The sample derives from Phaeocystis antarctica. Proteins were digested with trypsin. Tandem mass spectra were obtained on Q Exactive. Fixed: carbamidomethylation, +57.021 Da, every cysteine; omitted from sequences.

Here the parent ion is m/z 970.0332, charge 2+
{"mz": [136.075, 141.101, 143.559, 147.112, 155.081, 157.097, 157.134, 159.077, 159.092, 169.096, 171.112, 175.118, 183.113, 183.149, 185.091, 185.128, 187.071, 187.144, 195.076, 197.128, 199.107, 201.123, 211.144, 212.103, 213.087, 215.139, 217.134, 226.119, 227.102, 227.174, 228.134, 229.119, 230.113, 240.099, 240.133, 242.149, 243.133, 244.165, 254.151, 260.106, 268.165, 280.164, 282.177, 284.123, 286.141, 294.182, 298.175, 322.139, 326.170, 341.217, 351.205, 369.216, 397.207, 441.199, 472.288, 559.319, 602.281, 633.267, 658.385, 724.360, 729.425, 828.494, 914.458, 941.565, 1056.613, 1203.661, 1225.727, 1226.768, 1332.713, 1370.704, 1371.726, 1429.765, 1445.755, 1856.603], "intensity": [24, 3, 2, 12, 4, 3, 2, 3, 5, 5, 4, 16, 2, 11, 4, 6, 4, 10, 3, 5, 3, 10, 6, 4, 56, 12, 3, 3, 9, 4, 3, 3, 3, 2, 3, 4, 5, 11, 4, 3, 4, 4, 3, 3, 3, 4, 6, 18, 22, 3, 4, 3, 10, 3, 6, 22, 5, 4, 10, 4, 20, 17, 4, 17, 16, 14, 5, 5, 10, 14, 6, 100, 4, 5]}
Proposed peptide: LAPDLPEFDLVAVSPLSR (near certain)
Elemental formula: C89H143N21O27
Calculated monoisotopic mass: 1938.0462 Da
Backbone bonds with an ion: 14 of 17
Taxon: Phaeocystis antarctica
Precursor neutral mass: 1938.052 Da
Order not shown by the fragments: L1-A2, P15-S17
Fragment annotation: y13 = 1429.765 | PD internal = 213.087 | y5 = 559.319 | PDL internal = 326.170 | y7 = 729.425 | y8 = 828.494 | y9 = 941.565 | y1 = 175.118 | y10 = 1056.613 | y11 = 1203.661 | LP-CO internal = 183.149 | y6 = 658.385 | y12 = 1332.713 | LS internal = 201.123 | b4 = 397.207 | PE internal = 227.102 | LP internal = 211.144 | y4 = 472.288 | SPL internal = 298.175 | b2 = 185.128 | AP internal = 169.096 | PEFDL internal = 602.281 | SPL-H2O internal = 280.164 | SP internal = 185.091 | VA internal = 171.112 | PE-CO internal = 199.107 | APD internal = 284.123 | SP-CO internal = 157.097 | DL internal = 229.119 | b3 = 282.177 | AP-CO internal = 141.101 | LS-H2O internal = 183.113 | a2 = 157.134